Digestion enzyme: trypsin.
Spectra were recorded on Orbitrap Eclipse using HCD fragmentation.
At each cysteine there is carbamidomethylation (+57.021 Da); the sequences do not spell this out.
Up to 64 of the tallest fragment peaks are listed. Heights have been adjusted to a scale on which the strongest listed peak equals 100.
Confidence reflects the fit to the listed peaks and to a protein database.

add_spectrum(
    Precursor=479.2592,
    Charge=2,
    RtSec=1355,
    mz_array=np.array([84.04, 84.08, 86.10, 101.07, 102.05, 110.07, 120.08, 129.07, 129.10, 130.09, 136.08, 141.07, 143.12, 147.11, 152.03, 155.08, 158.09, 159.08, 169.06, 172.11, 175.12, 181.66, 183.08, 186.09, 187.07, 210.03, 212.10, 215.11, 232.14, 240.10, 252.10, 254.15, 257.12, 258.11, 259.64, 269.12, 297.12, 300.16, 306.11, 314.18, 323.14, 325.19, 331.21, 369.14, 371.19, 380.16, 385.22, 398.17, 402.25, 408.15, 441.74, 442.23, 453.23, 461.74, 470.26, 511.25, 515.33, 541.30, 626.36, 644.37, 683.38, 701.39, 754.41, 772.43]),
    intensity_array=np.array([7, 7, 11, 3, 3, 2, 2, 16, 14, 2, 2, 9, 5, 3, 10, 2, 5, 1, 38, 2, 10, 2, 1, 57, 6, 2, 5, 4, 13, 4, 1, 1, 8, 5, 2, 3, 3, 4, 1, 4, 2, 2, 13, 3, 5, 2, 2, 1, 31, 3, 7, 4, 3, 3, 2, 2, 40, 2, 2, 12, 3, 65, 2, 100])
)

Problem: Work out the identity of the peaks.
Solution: 175.12 is y1 +R | 232.14 is y2 +G | 331.21 is y3 +V | 402.25 is y4 +A | 515.33 is y5 +L | 644.37 is y6 +E | 701.39 is y7 +G | 772.43 is y8 +A | 186.09 is b2 +GQ | 257.12 is b3 +A | 215.11 is y2-NH3 | 314.18 is y3-NH3 | 385.22 is y4-NH3 | 626.36 is y6-H2O | 683.38 is y7-H2O | 441.74 is y9-H2O²⁺ | 442.23 is y9-NH3²⁺ | 169.06 is b2-NH3 | 240.10 is b3-NH3 | 297.12 is b4-NH3 | 158.09 is a2 | 129.07 is AG internal | 159.08 is GE-CO internal | 187.07 is GE internal | 258.11 is AGE internal | 300.16 is GEL internal | 371.19 is AGEL internal | 84.04 is imm. E-H2O | 86.10 is imm. L/I | 101.07 is imm. Q | 102.05 is imm. E

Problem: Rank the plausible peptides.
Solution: GQAGELAVGR
Est. probability: 99%